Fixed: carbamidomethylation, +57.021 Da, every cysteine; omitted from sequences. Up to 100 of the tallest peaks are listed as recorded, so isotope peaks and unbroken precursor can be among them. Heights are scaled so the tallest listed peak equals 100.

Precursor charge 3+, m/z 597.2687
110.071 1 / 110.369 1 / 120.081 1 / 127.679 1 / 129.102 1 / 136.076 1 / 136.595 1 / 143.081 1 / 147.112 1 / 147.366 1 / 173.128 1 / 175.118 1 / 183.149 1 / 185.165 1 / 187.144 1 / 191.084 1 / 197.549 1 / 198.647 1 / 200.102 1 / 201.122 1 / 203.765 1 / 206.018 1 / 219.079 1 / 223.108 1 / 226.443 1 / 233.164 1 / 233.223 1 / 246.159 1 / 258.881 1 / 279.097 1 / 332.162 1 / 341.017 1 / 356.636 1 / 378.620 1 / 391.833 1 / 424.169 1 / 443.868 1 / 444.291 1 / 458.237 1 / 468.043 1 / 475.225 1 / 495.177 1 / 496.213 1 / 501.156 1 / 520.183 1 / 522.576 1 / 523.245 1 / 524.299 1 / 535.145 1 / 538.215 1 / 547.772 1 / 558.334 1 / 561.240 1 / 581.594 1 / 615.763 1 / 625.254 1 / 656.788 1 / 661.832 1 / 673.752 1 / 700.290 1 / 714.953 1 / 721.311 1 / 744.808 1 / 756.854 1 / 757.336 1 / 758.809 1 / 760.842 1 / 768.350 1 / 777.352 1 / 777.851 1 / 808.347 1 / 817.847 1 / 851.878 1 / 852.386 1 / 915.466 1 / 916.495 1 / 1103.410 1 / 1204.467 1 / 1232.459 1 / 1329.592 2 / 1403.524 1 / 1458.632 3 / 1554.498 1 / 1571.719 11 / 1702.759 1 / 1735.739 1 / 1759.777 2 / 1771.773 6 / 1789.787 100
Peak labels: y1 at 175.118, y4 at 444.291, y5 at 558.334, y8 at 915.466, y8 2+ at 458.237, y12 at 1458.632, y13 at 1571.719, y14 at 1702.759, y14 2+ at 851.878, b2 at 219.079, b3 at 332.162, b9 at 1103.410, b10 at 1232.459, b12 at 1403.524, y12-NH3 2+ at 721.311, y13-H2O 2+ at 777.352, a2 at 191.084, a10 at 1204.467, precursor at 1789.787, Imm-Y at 136.076, y13-H2O 2+ M+1 at 777.851, y14 2+ M+1 at 852.386
Ranked matches: {"SMLEVNYPMENGIVR with a calcium ion in place of two protons (+37.947 Da) (unlocalised)": "toss-up, 40%", "something unlisted": "toss-up, 60%"}

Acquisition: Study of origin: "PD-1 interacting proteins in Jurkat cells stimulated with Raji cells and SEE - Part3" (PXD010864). Derived from Homo sapiens. Conditions of this sample: strain: Jurkat T cells with Raji B cells; material: cell lysate; extract: Strep-Tactin affinity purification of PD-1 complexes. enzyme=trypsin. Instrument | Orbitrap Fusion Lumos. Charge deconvolution was applied to those fragments whose charge was readable.